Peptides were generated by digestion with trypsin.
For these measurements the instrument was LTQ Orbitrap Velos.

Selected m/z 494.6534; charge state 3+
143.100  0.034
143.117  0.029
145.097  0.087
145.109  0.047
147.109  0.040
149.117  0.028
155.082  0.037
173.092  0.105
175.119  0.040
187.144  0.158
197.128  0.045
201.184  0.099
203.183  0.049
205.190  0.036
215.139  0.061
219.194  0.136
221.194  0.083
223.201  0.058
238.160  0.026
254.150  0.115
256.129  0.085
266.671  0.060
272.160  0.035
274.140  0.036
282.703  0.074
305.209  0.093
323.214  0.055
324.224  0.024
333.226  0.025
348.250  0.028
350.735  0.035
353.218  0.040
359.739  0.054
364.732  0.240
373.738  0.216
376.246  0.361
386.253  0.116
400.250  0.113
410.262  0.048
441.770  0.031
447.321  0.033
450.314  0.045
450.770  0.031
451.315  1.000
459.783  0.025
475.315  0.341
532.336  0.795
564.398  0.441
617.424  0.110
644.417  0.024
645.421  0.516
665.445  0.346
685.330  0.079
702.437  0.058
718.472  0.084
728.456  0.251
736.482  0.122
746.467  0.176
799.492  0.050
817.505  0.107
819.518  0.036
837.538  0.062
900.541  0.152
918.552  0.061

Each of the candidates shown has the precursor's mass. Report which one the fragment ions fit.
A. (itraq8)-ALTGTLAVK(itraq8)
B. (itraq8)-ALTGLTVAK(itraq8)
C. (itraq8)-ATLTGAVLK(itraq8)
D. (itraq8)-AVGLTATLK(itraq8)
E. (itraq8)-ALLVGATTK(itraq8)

D; (itraq8)-AVGLTATLK(itraq8). Matched fragment ions of the b and y series: 2 for A, 2 for B, 5 for C, 13 for D and 2 for E.

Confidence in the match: 99%
Peak annotations: 451.315 [y1+], 564.398 [y2+], 282.703 [y2++], 665.445 [y3+], 333.226 [y3++], 736.482 [y4+], 376.246 [b1+], 475.315 [b2+], 532.336 [b3+], 645.421 [b4+], 746.467 [b5+], 817.505 [b6+], 918.552 [b7+], 324.224 [y3-H2O++], 718.472 [y4-H2O+], 359.739 [y4-H2O++], 819.518 [y5-H2O+], 410.262 [y5-H2O++], 728.456 [b5-H2O+], 799.492 [b6-H2O+], 900.541 [b7-H2O+], 348.250 [a1+], 447.321 [a2+], 617.424 [a4+], 145.097 [internal TA-CO], 155.082 [internal TA-H2O], 173.092 [internal TA], 187.144 [internal LT-CO], 197.128 [internal LT-H2O], 215.139 [internal LT], 254.150 [internal GLT-H2O], 256.129 [internal TAT-H2O], 272.160 [internal GLT], 274.140 [internal TAT], 305.209 [tag ion]